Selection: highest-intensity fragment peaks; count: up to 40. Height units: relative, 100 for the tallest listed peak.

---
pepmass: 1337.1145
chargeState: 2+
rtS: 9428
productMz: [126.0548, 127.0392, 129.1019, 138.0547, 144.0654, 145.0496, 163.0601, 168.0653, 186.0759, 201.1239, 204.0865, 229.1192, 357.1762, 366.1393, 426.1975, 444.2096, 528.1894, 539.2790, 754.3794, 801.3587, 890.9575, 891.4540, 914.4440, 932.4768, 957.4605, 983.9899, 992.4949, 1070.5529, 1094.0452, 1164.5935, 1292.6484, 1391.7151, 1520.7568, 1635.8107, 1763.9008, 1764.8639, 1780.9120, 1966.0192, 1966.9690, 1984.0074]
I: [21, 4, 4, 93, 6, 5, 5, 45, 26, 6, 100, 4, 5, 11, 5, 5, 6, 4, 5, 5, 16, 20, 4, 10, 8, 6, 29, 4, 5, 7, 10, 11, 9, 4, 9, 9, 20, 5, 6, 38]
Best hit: DLQSLEDILHQVEN(+892.32)K (90%)
Calculated monoisotopic mass: 2672.2175 Da | Matched intensity: 84% | Bond coverage: 10 of 14 | Protein: Fibrinogen gamma chain (FGG, P02679) | Location: 65-79 | Stretches of unproven order: D1-L2, L5-D7, N14-K15
Ion assignments:
754.38,y6
229.12,b2
357.18,b3
444.21,b4
801.36,b7
914.44,b8
1164.59,b10
1292.65,b11
1391.72,b12
1520.76,b13
129.10,y1-H2O
426.20,b4-H2O
539.28,b5-H2O
201.12,a2
138.05,ox HexNAc fragment
144.07,ox HexNAc fragment
168.07,ox HexNAc-2H2O
186.08,ox HexNAc-H2O
204.09,ox HexNAc
366.14,ox HexHexNAc
528.19,ox Hex2HexNAc
890.96,Y0(2+)
992.49,Y1(2+)
1094.05,Y2(2+)
1780.91,Y0
1984.01,Y1
891.45,Y0(2+) iso1

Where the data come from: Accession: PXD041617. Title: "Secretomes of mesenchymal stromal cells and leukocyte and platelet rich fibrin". Organism(s): Homo sapiens. Conditions of this sample: material: L-PRF conditioned medium; extract: conditioned medium, 3 kDa ultrafiltration. Digestion: trypsin. MS instrument: LTQ Orbitrap Elite | fragmentation: HCD.